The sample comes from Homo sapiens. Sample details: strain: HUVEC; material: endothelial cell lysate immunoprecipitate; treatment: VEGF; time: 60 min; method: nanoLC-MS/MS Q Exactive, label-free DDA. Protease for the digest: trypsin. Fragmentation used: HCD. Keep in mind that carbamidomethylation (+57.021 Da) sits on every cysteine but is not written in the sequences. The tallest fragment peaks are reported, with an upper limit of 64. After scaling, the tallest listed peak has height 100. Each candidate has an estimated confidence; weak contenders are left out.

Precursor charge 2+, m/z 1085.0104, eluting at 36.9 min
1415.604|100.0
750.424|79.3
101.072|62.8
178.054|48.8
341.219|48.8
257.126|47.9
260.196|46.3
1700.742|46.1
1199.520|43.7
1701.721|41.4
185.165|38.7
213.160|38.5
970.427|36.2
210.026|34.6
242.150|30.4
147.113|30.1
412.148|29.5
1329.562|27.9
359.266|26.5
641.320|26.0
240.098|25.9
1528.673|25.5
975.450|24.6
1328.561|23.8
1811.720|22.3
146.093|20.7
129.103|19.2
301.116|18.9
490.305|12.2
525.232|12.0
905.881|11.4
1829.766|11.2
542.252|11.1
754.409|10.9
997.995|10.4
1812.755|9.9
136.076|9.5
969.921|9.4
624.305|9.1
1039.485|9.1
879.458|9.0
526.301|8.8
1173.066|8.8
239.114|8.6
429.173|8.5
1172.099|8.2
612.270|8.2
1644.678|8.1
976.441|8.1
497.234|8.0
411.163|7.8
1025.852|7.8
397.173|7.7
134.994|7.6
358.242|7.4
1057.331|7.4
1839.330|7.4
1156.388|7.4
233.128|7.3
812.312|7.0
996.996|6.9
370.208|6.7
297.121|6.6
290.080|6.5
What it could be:
1. VLQQGDISECCEPYMVLK (prob. 99%)
Modified residues: only the fixed ones
Elemental formula: C92H149N23O31S3
Monoisotopic mass: 2167.9952 Da
Share of listed intensity explained: 67%
Backbone bonds with an ion: 15 of 17
Protein: Dedicator of cytokinesis protein 6 (DOCK6, Q96HP0)
Location: 345-362
Protein's organism: Homo sapiens
Precursor neutral mass: 2168.006 Da
Stretches of unproven order: V1-L2, P13-Y14
Marked peaks: 147.113 [y1]; 260.196 [y2]; 359.266 [y3]; 490.305 [y4]; 750.424 [y6]; 879.458 [y7]; 1039.485 [y8]; 1199.520 [y9]; 1328.561 [y10]; 1415.604 [y11]; 1528.673 [y12]; 1700.742 [y14]; 213.160 [b2]; 341.219 [b3]; 526.301 [b5]; 641.320 [b6]; 754.409 [b7]; 129.103 [y1-18]; 905.881 [y15-18^2]; 969.921 [y16-18^2]; 970.427 [y16-17^2]; 624.305 [b6-17]; 185.165 [a2]; 242.150 [internal LQ]; 257.126 [internal QQ]; 290.080 [internal EC]; 301.116 [internal QGD]; 370.208 [internal LQQ]; 429.173 [internal QQGD]; 101.072 [Q immonium]; 136.076 [Y immonium]; 1329.562 [y10+i]